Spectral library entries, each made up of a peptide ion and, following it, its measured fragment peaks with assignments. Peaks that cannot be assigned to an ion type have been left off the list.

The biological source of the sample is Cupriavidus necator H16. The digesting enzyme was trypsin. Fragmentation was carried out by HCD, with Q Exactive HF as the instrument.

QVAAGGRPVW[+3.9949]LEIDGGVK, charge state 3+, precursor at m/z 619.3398
129.066 [3] (int AG)
129.102 [10] (y1-H2O)
130.086 [9] (y1-NH3)
143.082 [4] (int AA)
147.113 [17] (y1)
197.129 [5] (int PV)
200.140 [45] (a2)
210.124 [16] (b2-H2O)
211.108 [6] (b2-NH3)
215.140 [3] (int LE-CO)
228.135 [14] (b2)
230.077 [2] (int DGG)
243.134 [3] (int LE)
246.181 [4] (y2)
281.161 [7] (b3-H2O)
282.145 [21] (b3-NH3)
299.172 [5] (b3)
303.203 [4] (y3)
311.675 [2] (b7-H2O++)
352.198 [4] (b4-H2O)
353.181 [5] (b4-NH3)
360.224 [30] (y4)
475.252 [11] (y5)
504.772 [2] (b10-H2O++)
588.336 [14] (y6)
613.336 [56] (parent-H2O+++)
623.327 [3] (b7-NH3)
625.838 [5] (b12-H2O++)
699.368 [3] (y7-H2O)
715.393 [7] (y13++)
717.380 [17] (y7)
734.900 [3] (y14-H2O++)
739.891 [6] (b14-H2O++)
743.905 [48] (y14++)
779.423 [40] (y15++)
796.914 [10] (b16-H2O++)
814.942 [100] (y16++)
819.450 [3] (b9-NH3)
830.466 [11] (y8)
836.475 [6] (b9)
864.477 [7] (y17++)
1009.528 [6] (b10-NH3)
1020.538 [2] (y9)
1216.655 [7] (y11)
Estimated probability: 0.90